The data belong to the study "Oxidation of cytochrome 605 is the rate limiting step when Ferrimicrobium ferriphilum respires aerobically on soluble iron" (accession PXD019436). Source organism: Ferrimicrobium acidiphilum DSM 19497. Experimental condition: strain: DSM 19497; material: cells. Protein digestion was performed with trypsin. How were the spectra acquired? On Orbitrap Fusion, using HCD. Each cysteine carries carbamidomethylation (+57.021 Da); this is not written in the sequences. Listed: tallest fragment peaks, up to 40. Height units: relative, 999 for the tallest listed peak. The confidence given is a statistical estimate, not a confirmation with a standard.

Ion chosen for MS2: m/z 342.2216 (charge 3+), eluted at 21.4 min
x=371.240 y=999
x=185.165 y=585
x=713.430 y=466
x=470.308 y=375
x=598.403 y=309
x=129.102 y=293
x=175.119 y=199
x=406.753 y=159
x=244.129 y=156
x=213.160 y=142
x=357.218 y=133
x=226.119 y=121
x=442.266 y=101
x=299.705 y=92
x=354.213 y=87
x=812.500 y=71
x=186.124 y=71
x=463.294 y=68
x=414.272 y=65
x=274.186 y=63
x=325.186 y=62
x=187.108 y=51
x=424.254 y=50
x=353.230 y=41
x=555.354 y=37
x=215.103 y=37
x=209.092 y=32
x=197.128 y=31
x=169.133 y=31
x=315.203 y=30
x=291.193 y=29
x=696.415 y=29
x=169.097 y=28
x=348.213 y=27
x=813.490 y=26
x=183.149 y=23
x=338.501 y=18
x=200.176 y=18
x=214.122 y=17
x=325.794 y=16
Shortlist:
1. VIVDKVPVR (confidence 99%)
PTMs: none
Mass error: -1.1 ppm
Explained intensity: 84%
Cleavages seen: 8 of 8
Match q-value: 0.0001
Neutral mass: 1023.643 Da
Peptide ends: one end was not made by the enzyme
Order taken from the database: none
Labelled peaks: y1 at 175.119; y2 at 274.186; y3 at 371.240; y3(2+) at 186.124; y4 at 470.308; y5 at 598.403; y5(2+) at 299.705; y6 at 713.430; y6(2+) at 357.218; y7 at 812.500; y7(2+) at 406.753; y8(2+) at 463.294; b2 at 213.160; b5 at 555.354; y3-H2O at 353.230; y3-NH3 at 354.213; y5-NH3(2+) at 291.193; y6-H2O(2+) at 348.213; a2 at 185.165; VP-CO internal at 169.133; VD-CO internal at 187.108; VP internal at 197.128; VD internal at 215.103; DK internal at 244.129; VDKV internal at 442.266